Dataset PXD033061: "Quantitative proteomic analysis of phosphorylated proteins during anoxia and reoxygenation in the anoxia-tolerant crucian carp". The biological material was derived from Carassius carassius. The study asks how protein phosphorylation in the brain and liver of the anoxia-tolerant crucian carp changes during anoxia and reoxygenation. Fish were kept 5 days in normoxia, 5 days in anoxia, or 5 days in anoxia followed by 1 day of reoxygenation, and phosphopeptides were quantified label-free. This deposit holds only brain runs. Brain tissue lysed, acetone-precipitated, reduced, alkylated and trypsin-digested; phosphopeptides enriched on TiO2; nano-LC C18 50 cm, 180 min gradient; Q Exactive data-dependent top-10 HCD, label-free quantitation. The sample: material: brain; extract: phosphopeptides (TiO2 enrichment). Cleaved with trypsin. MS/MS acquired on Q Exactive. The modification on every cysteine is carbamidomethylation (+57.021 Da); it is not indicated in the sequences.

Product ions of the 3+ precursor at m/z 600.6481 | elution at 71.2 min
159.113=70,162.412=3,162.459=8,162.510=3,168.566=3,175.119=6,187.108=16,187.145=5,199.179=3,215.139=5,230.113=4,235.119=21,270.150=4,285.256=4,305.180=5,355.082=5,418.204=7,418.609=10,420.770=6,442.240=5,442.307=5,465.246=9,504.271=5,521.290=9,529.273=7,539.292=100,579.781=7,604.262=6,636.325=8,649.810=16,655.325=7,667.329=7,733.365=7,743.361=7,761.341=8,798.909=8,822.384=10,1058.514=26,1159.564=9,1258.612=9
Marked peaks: 305.180 = y3 +SAK, 442.240 = y4 +H, 539.292 = y5 +P, 270.150 = y5 2+, 465.246 = y8 2+ +FKD, 579.781 = y10 2+ +ND, 636.325 = y11 2+ +I, 187.108 = b2 +SV, 521.290 = y5-H2O, 798.909 = y14-NH3 2+, 159.113 = a2, 187.145 = int(TL-CO), 215.139 = int(TL), 230.113 = int(QT), 235.119 = int(PH)
Match: SVQTLINDFKDPHSAK [0.90]
Elemental formula: C79H126N22O26
Theoretical neutral mass: 1798.9214 Da
Precursor mass error: +0.6 ppm
Cleavages seen: 7 of 15
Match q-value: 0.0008
Measured neutral mass: 1798.922 Da